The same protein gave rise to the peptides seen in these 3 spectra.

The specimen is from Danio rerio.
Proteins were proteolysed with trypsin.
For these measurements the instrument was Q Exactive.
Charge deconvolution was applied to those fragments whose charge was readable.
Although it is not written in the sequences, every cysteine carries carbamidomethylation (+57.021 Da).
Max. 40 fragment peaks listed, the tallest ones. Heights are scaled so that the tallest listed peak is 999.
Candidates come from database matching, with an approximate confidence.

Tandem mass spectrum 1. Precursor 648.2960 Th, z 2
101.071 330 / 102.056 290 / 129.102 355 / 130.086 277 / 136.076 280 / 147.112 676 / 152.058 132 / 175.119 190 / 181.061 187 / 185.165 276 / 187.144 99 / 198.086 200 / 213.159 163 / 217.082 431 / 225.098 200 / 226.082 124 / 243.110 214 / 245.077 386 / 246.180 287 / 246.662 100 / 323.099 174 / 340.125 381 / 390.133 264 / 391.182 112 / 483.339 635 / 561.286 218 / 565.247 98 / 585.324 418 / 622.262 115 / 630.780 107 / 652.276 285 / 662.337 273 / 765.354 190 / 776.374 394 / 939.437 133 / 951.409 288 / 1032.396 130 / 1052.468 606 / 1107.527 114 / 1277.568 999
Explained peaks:
- a1, 101.07
- immonium E, 102.06
- y1-H2O, 129.10
- y1-NH3, 130.09
- immonium Y, 136.08
- y1, 147.11
- b2-H2O, 225.10
- b2-NH3, 226.08
- b2, 243.11
- y2, 246.18
- b3-NH3, 340.13
- y5, 561.29
- y6, 662.34
- y7, 776.37
- y8, 939.44
- b9-H2O, 1032.40
Ranking:
* QNNYNTGEEVK	high, 99%

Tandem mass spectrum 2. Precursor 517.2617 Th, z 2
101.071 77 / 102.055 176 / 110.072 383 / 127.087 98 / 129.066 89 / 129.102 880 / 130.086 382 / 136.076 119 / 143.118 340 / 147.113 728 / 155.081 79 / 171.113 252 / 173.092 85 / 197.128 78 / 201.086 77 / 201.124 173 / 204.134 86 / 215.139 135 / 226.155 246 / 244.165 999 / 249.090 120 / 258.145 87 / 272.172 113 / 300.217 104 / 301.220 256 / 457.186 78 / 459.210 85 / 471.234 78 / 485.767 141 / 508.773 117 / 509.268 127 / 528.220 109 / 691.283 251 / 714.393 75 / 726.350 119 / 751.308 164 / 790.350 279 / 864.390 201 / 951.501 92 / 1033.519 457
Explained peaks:
- immonium H, 110.07
- y1-H2O, 129.10
- y1-NH3, 130.09
- immonium Y, 136.08
- y1, 147.11
- internal-TA-H2O, 155.08
- internal-TA, 173.09
- internal-VP, 197.13
- y2-H2O, 226.16
- y2, 244.17
- b2, 249.09
- b4, 457.19
- internal-HAYV, 471.23
- b5, 528.22
- b6, 691.28
- y6, 714.39
- b7-CH4SO, 726.35
- b7, 790.35
Ranking:
* M[+15.9949]TAHAYVPK	high, 99%

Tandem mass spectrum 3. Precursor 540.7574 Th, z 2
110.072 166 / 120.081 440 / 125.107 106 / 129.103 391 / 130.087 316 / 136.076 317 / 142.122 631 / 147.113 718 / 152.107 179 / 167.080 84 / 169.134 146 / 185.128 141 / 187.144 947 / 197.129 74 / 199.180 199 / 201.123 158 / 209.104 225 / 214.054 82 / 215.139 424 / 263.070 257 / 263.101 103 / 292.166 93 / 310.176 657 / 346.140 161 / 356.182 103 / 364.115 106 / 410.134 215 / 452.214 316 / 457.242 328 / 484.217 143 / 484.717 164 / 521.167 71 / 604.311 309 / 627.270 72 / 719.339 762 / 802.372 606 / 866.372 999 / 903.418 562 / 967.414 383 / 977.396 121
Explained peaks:
- immonium F, 120.08
- y1-H2O, 129.10
- y1-NH3, 130.09
- immonium Y, 136.08
- y1, 147.11
- a2, 187.14
- b2-H2O, 197.13
- b2, 215.14
- internal-M[+15.9949]D, 263.07
- internal-DF, 263.10
- y2-H2O, 292.17
- y2, 310.18
- internal-TM[+15.9949]D, 364.12
- internal-M[+15.9949]DF, 410.13
- y7-CH4SO++, 452.21
- y3, 457.24
- y7++, 484.22
- y7++ iso1, 484.72
- y4, 604.31
- y5, 719.34
- y6-CH4SO, 802.37
- y6, 866.37
- y7-CH4SO, 903.42
- y7, 967.41
Ranking:
* LTM[+15.9949]DFFYK	high, 99%

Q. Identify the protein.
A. Complement C3a.1 precursor (c3a.1, A0A8M1P7C1).